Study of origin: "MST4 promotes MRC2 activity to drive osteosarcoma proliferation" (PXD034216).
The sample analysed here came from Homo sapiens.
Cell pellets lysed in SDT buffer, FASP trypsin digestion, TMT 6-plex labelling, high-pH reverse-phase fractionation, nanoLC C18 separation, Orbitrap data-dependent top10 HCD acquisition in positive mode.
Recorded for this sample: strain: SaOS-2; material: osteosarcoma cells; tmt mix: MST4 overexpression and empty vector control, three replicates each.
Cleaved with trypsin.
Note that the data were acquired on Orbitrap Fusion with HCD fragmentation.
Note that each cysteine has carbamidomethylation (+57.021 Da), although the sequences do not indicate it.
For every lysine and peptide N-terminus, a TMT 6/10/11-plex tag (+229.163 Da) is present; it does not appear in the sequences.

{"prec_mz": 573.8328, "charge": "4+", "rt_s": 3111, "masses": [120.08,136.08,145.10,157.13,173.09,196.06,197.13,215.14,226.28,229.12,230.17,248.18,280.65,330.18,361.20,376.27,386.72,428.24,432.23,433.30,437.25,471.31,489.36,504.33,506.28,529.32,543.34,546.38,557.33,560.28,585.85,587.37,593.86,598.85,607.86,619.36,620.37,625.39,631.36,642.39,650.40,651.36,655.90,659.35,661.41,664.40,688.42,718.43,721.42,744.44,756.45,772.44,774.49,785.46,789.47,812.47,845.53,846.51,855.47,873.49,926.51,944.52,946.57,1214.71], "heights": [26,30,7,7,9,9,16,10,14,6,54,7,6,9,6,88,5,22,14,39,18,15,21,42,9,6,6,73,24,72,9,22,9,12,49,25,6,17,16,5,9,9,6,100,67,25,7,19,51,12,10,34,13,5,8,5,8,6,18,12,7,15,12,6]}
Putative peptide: FRPLQLETINVTM[Oxidation]AGK
Estimated confidence: secure, 99%
Elemental formula: C97[13C]8H176N24[15N]2O28S
Error: -2.5 ppm
Matched intensity: 35%
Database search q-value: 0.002
From protein: ATP-dependent DNA helicase Q1 (RECQL, P46063)
Residues: 92-107
Residues whose order the peaks leave open: F1-E7, V11-T12
Assignments:
| m/z | ion |
|---|---|
| 120.08 | immonium F |
| 230.17 | tag ion |
| 376.27 | y1 |
| 433.30 | y2 |
| 504.33 | y3 |
| 557.33 | b7^2 |
| 587.37 | y4-CH4SO |
| 598.85 | b8-H2O^2 |
| 607.86 | b8^2 |
| 651.36 | y4 |
| 664.40 | b9^2 |
| 688.42 | y5-CH4SO |
| 721.42 | b10^2 |
| 812.47 | b12-H2O^2 |
| 1214.71 | b8 |